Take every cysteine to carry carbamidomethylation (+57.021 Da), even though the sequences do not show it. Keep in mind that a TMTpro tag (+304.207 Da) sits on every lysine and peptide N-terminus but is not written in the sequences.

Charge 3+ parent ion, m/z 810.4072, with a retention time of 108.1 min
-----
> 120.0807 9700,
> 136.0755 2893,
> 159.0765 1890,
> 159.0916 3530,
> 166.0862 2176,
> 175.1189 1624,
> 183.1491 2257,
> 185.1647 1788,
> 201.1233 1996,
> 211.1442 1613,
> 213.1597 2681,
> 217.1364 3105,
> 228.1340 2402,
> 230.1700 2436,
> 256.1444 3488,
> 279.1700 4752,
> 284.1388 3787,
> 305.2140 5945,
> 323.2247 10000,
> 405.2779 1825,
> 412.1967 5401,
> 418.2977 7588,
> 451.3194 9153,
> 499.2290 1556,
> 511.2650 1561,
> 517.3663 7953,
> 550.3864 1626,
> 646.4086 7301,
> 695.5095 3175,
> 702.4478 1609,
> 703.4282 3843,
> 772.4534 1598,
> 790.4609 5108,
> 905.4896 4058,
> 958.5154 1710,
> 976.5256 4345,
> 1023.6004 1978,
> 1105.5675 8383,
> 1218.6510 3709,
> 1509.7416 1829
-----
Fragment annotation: 166.0862 -> y1 | 279.1700 -> y2 | 418.2977 -> b1 | 517.3663 -> b2 | 646.4086 -> b3 | 703.4282 -> b4 | 790.4609 -> b5 | 905.4896 -> b6 | 976.5256 -> b7 | 1105.5675 -> b8 | 1218.6510 -> b9 | 1509.7416 -> b12 | 772.4534 -> b5-H2O | 958.5154 -> b7-H2O | 228.1340 -> internal QV | 256.1444 -> internal PW-CO | 284.1388 -> internal PW | 412.1967 -> internal PWQ | 499.2290 -> internal SPWQ | 511.2650 -> internal PWQV | 120.0807 -> immonium F | 159.0916 -> immonium W | 305.2140 -> tag ion
Hits: {"IVEGSDAEIGM[Oxidation]SPWQVMLF": 0.80, "IVEGSDAEIGMSPWQVM[Oxidation]LF": 0.10, "IVEGSDAEIGMSPW[Oxidation]QVMLF": 0.05, "IVEGSDAEIGMSP[Oxidation]WQVMLF": 0.05}
Protein: Prothrombin (F2, P00734)
Protein's organism: Homo sapiens

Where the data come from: Sample species: Homo sapiens. The sample was digested using trypsin. Instrument used: Orbitrap Exploris 480. Fragmentation used: HCD.